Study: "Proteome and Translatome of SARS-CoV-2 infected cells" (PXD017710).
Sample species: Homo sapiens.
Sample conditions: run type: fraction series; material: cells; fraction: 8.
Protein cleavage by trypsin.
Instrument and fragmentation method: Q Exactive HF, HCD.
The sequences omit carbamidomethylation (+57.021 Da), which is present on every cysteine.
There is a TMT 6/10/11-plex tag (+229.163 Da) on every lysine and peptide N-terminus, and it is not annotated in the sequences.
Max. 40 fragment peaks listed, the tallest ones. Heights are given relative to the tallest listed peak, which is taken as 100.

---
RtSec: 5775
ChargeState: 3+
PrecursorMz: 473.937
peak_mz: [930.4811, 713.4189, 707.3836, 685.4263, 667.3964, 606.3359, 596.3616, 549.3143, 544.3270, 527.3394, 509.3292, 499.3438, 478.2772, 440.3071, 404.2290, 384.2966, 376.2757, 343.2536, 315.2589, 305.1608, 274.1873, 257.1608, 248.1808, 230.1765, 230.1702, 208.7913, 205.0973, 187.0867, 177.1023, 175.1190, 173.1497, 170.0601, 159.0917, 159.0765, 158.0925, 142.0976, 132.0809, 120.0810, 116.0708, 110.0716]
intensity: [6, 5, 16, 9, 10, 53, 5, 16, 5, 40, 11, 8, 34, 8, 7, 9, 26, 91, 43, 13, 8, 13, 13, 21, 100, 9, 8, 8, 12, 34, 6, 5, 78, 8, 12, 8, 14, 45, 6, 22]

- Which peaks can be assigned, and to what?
  230.1702	whole tag
343.2536	b1+
159.0917	imm W
606.3359	y6+
120.0810	imm F
315.2589	a1+
527.3394	b3+
478.2772	y4+
175.1190	y1+
707.3836	y7+
549.3143	y5+
257.1608	y2-NH3+
177.1023	internal-GF-CO
158.0925	y1-NH3+
509.3292	b3-H2O+
685.4263	a4+
159.0765	internal-TG
274.1873	y2+
205.0973	internal-GF
440.3071	b2+
499.3438	a3+
404.2290	y3-NH3+
713.4189	b4+

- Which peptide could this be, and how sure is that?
  IPSWTGAGFVR (confident, 99%)

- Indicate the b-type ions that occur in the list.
  b1, b2, b3 and b4.